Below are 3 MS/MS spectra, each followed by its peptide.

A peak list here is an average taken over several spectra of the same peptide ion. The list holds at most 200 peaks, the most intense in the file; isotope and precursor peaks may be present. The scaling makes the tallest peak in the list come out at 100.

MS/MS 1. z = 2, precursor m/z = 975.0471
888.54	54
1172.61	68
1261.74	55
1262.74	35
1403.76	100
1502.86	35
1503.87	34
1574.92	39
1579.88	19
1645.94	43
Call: [iTRAQ8plex]-AAVAAAENGLAPTHPVR
ID confidence: fairly confident, 90%
Modifications: an iTRAQ 8-plex tag on the N-terminus
Theoretical neutral mass: 1948.0797 Da
Residues the ladder does not order: A1-A2, A6-E7, N8-L10, A11-R17
Fragment annotation: b7 888.54, b10 1172.61, y12 1261.74, y12+i 1262.74, y14 1403.76, y15 1502.86, y15+i 1503.87

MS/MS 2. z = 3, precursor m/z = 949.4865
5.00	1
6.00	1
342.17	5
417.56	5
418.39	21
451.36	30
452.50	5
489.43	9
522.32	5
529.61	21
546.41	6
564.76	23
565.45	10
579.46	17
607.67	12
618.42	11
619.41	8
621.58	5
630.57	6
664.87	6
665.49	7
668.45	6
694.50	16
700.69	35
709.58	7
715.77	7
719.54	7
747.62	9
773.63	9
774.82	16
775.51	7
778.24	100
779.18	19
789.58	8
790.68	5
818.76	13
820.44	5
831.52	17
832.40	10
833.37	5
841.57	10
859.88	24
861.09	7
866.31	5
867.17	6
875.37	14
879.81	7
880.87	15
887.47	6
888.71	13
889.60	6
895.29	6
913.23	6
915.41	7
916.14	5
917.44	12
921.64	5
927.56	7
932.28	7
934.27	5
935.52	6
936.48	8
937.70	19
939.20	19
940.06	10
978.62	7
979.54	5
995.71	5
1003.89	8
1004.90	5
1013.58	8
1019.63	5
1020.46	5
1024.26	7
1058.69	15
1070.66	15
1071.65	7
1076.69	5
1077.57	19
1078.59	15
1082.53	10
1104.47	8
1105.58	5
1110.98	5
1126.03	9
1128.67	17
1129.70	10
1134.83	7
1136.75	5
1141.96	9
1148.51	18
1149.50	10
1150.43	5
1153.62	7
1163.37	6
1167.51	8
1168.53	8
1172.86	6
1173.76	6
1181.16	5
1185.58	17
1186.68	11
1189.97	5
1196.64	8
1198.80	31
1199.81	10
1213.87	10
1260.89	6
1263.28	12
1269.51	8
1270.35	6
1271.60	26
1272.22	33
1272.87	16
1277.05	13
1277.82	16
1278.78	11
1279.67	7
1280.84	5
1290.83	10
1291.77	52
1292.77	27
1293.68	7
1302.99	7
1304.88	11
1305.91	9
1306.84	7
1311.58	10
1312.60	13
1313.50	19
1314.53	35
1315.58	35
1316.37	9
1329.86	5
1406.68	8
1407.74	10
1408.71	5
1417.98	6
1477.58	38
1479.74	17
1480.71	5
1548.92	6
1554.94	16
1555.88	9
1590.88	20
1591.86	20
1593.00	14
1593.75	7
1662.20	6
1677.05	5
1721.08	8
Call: [iTRAQ8plex]-GLAGGLN[Deamidated]GLNSSAMIDGGDFDGAK[iTRAQ8plex]
ID confidence: fairly confident, 85%
Alternatives: anything else (doubtful, 15%)
Modifications: an iTRAQ 8-plex tag on the N-terminus, deamidation on N7 and an iTRAQ 8-plex tag on K24
Theoretical neutral mass: 2845.4377 Da
Residues the ladder does not order: G1-A3, G4-L6, N7-L9, S11-A13, G18-D19
Fragment annotation: y1 451.36, y1+i 452.50, y2 522.32, b3 546.41, y3 579.46, y4 694.50, b13-18^2 700.69, b13^2 709.58, b6 773.63, b14^2 774.82, b15^2 831.52, y5 841.57, b7 or b16^2 888.71, b17^2 or a8 917.44, b8-18 927.56, y7 1013.58, b9 1058.69, y8 1070.66, y8+i 1071.65, y9-18 1167.51, b10 1172.86, b10+i 1173.76, y9 1185.58, b23^2 1198.80, b14 1548.92

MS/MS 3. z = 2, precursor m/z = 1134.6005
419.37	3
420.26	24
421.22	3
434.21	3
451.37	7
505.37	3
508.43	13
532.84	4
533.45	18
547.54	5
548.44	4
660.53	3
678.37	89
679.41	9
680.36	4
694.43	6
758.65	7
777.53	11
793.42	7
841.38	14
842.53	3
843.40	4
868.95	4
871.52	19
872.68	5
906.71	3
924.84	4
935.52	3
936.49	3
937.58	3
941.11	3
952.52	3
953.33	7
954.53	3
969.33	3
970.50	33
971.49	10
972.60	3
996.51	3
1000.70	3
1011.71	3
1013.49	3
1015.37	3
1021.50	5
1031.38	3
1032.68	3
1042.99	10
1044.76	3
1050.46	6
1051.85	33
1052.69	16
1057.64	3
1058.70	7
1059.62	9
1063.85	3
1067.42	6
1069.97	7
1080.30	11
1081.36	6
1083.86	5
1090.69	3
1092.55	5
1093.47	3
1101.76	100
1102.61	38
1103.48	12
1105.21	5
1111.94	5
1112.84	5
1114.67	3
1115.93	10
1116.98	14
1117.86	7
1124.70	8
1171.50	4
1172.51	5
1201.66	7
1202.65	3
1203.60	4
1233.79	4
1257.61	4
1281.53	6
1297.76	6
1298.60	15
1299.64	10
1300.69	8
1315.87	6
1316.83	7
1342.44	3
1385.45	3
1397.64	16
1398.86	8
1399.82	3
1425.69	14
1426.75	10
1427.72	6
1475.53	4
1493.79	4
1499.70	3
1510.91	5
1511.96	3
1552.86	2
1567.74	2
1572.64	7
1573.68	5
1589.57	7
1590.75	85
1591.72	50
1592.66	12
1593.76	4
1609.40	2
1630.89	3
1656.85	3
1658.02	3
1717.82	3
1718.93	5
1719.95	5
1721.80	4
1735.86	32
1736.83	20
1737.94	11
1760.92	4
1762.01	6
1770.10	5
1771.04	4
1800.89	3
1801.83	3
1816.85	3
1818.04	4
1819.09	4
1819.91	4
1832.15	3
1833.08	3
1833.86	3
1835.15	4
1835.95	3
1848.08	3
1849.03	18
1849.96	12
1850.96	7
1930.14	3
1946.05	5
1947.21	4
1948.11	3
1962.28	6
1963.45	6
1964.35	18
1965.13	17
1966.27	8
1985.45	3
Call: [iTRAQ8plex]-DLPQIVC[Carbamidomethyl]ANC[Carbamidomethyl]N[Deamidated]GLGK[iTRAQ8plex]
ID confidence: confident, 99%
Modifications: an iTRAQ 8-plex tag on the N-terminus, carbamidomethylation on C7, carbamidomethylation on C10, deamidation on N11 and an iTRAQ 8-plex tag on K15
Theoretical neutral mass: 2267.1863 Da
Residues the ladder does not order: P3-I5, C7-A8, N9-C10, G12-L13
Fragment annotation: b1 420.26, b1+i 421.22, y1 451.37, a2 505.37, y2 508.43, b2 533.45, y4 678.37, y4+i 679.41, y5 793.42, b5 871.52, b5+i 872.68, y6-18 935.52, y6-17 936.49, b6-18 952.52, b6 970.50, b6+i 971.49, b8 1201.66, b8+i 1202.65, b9-18 1297.76, y9 1298.60, y9+i 1299.64, y10 1397.64, b11-18 1572.64, b11 1590.75, b11+i 1591.72, y13 1735.86, y13+i 1736.83, b13 1760.92, b14-17 1800.89, b14-17+i 1801.83, y14 1849.03, y14+i 1849.96

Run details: The sample analysed here came from Arabidopsis thaliana. The technique used to fragment the peptides was CID. Fragment masses are of low resolution, good to about 0.5 m/z.